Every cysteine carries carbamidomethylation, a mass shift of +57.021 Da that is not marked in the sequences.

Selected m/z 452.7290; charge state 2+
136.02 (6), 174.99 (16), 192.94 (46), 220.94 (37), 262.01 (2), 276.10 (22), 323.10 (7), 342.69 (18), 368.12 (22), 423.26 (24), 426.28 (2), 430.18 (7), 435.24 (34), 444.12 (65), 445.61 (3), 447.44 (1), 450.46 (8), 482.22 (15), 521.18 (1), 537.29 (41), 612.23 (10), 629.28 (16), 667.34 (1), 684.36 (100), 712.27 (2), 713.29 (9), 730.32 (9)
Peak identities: 684.36 y5, 444.12 precursor-H2O(2+), 537.29 y4, 220.94 b2, 423.26 y3, 368.12 b3, 276.10 y2, 342.69 y5(2+), 629.28 b5, 174.99 y1, 482.22 b4, 612.23 b5-NH3, 713.29 b6-NH3, 730.32 b6, 136.02 imm. Y, 712.27 b6-H2O, 667.34 y5-NH3
Top candidate: GYFNFTR
Chance of being right: 99%
Modified residues: none
Elemental formula: C43H57N11O11
Precursor error: +21.6 ppm
Bond coverage: 5 of 6
Neutral mass: 903.443 Da

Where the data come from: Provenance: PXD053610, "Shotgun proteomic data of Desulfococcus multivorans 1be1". Sampled organism(s): Desulfococcus multivorans DSM 2059. Sample details: strain: 1be1 (DSM 2059); material: cells; extract: whole-cell lysate, tryptic digest (soluble proteins, shotgun). The enzyme used for digestion was trypsin. The instrument used was Bruker Daltonics amaZon series. MS2 resolution: low (0.5 m/z tolerance).